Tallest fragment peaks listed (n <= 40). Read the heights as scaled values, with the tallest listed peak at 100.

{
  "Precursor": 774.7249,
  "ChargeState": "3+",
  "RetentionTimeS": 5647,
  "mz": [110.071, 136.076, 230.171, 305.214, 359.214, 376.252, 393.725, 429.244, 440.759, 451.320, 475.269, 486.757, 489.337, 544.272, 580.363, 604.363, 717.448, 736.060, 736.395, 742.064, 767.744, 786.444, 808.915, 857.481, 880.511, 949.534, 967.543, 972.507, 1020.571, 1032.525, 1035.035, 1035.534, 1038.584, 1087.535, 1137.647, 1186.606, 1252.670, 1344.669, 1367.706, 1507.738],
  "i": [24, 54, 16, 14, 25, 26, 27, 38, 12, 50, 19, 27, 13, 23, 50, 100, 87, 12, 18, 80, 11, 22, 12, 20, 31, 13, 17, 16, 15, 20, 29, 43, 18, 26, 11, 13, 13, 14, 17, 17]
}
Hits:
1) (tmtpro)-ALDIYSAVDDAS(ph)HEK(tmtpro), probability 0.99
Molecular formula: C86[13C]14H159N20[15N]4O36P | Calculated monoisotopic mass: 2321.1438 Da | Precursor error: +3.9 ppm | Intensity explained: 81% | Neutral mass: 2321.153 Da | Order not fixed by the main ion series: A11-S12
Assigned peaks:
imm H	110.07
imm Y	136.08
whole tag	305.21
y3++	359.21
b1	376.25
y4-H3PO4++	393.73
y5-H3PO4++	429.24
y1	451.32
y6-H3PO4++	486.76
b2	489.34
y7-H3PO4++	544.27
y2	580.36
b3	604.36
b4	717.45
precursor-H3PO4+++	742.06
y4-H3PO4	786.44
y5-H3PO4	857.48
b5	880.51
b6-H2O	949.53
b6	967.54
y6-H3PO4	972.51
b7-H2O	1020.57
b7	1038.58
y7-H3PO4	1087.54
b8	1137.65
y8-H3PO4	1186.61
b9	1252.67
y10-H3PO4	1344.67
b10	1367.71

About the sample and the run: Sample source (organism): Mus musculus. Experimental condition: material: whole brain; time: postnatal day 21; extract: phosphopeptide immunoaffinity enrichment. Digestion enzyme: trypsin. Acquired on Orbitrap Fusion with HCD.